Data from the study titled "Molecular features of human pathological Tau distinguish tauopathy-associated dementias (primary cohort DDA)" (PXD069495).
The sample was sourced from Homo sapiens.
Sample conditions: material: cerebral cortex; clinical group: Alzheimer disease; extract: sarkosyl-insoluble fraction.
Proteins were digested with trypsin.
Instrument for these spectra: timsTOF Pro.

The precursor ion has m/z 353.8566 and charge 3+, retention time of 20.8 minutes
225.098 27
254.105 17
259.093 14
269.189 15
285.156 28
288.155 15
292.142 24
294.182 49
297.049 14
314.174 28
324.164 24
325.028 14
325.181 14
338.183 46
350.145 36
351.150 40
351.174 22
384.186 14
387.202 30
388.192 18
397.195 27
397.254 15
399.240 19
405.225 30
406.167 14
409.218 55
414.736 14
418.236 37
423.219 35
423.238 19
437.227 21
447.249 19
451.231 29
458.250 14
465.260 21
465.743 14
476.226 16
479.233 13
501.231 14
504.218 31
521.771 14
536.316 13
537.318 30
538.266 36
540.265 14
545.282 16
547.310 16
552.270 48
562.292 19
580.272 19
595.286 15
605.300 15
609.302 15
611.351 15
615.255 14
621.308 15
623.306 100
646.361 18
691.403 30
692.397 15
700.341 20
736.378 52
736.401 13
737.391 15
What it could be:
1) VSHLAEEFK | 0.99
Chemical formula: C48H74N12O15; Matched intensity: 31%; Bond coverage: 6 of 8; Measured neutral mass: 1058.548 Da; Termini: one end was not made by the enzyme; Stretches of unproven order: V1-S2, F8-K9
Peak identities:
623.306,y(5)
409.218,internal-SHLA
736.378,y(6)
294.182,y(2)
552.270,y(4)
338.183,internal-SHL
423.219,y(3)
451.231,internal-HLAE
324.164,b(3)
437.227,y(7)++
605.300,y(5)-H2O